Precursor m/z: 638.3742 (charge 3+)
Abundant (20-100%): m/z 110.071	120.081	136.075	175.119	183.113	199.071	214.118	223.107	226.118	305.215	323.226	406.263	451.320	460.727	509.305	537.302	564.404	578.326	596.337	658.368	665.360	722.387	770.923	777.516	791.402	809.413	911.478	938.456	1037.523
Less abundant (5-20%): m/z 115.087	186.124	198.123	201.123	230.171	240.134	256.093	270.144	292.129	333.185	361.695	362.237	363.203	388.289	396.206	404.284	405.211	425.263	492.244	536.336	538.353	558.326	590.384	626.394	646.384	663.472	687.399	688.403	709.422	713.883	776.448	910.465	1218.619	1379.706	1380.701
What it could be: {"[TMTpro]-TMQGSEVVNVLK[TMTpro]": 0.99}
PTMs: a TMTpro tag on the N-terminus and a TMTpro tag on K12
Theoretical neutral mass: 1912.0949 Da
Precursor mass error: +3.1 ppm
Matched intensity: 39%
Cleavages seen: 11 of 11
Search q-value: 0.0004
From protein: Programmed cell death 6-interacting protein (PDCD6IP, Q8WUM4)
Position in protein: 542-553
Species: Homo sapiens
Neutral mass: 1912.101 Da
Residues whose order the peaks leave open: none
Matched peaks:
451.320  y_1
564.404  y_2
663.472  y_3
777.516  y_4
406.263  b_1
537.302  b_2
665.360  b_3
722.387  b_4
809.413  b_5
938.456  b_6
1037.523  b_7
791.402  b_5-H2O
509.305  a_2
910.465  a_6
305.215  whole tag

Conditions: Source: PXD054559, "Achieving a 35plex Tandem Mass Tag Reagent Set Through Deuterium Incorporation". Origin (species): Homo sapiens. The sample: material: cells. Digest: trypsin. MS2 fragmentation method: HCD.